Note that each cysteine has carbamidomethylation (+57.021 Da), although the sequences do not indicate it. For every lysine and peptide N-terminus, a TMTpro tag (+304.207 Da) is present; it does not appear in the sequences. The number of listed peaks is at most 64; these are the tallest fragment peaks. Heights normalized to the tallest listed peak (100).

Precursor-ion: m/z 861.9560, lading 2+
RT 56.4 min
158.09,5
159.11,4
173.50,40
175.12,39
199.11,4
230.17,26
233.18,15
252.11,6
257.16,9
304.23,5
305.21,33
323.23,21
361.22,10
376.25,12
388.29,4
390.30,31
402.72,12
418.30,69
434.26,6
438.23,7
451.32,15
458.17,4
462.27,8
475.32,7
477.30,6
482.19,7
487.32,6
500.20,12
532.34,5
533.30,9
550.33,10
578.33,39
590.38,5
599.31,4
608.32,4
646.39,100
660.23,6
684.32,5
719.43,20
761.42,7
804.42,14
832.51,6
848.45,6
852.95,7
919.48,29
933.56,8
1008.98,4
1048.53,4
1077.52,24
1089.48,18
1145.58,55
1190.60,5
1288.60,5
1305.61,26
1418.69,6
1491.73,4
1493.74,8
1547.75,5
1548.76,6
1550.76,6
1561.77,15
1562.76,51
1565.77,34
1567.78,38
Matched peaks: y(6) at 646.39, b(1) at 418.30, y(11) at 1145.58, b(2) at 578.33, y(1) at 175.12, tag ion at 305.21, a(1) at 390.30, y(9) at 919.48, y(12) at 1305.61, b(7) at 1077.52, b(4) at 804.42, int. PEASD at 500.20, a(2) at 550.33, y(3) at 361.22, y(2)-17 at 257.16, y(5) at 533.30, y(4) at 462.27, p-18^2 at 852.95, y(7) at 761.42, y(8) at 848.45, y(1)-17 at 158.09, b(8) at 1190.60, int. CPEA at 458.17, y(10) at 1048.53
Top candidate: LCPEASDIATSVR - high, 99%
Modifications: only the fixed ones; Formula: C66[13C]7H124N18[15N]2O25S; Mass error: +1.8 ppm; Bond coverage: 11 of 12; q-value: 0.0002; Protein: RUN and FYVE domain-containing protein 1 (Rufy1, F1LR42); Location: 186-198; Protein's organism: Rattus norvegicus; Residues the ladder does not order: S11-V12

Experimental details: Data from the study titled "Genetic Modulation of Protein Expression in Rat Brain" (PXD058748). The sample under study is from Rattus norvegicus. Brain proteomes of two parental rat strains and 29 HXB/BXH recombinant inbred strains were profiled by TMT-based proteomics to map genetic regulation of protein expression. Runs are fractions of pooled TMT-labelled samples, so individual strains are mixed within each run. Recorded for this sample: material: whole brain. The proteins had been digested by trypsin. How were the spectra acquired? On Orbitrap Fusion, using HCD.